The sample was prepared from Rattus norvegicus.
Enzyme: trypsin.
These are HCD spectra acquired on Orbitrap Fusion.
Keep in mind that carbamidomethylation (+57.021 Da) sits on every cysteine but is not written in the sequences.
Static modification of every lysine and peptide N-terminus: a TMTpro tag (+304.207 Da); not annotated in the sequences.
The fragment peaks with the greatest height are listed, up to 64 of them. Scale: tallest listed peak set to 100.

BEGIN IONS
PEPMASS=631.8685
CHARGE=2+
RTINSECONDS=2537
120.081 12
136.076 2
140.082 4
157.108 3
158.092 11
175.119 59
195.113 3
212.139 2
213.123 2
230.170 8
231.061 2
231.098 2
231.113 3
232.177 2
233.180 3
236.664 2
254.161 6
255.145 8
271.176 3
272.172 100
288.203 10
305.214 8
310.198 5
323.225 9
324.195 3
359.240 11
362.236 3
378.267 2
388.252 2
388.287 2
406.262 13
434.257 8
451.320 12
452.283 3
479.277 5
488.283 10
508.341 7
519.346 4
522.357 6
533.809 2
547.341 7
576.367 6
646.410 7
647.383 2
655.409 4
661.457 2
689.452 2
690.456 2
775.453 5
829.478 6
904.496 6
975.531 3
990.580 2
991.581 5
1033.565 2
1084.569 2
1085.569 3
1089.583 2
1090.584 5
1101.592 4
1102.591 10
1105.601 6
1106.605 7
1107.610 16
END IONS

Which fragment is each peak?
y1 175.12, y2 288.20, y3 359.24, y4 488.28, y7 829.48, b1 434.26, b2 547.34, b3 646.41, b4 775.45, b5 904.50, b6 975.53, y1-H2O 157.11, y1-NH3 158.09, y2-NH3 271.18, a1 406.26, a2 519.35, whole tag 305.21

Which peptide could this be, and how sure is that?
EIVEEAIR
Reliability: very high

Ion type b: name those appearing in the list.
b1, b2, b3, b4, b5 and b6.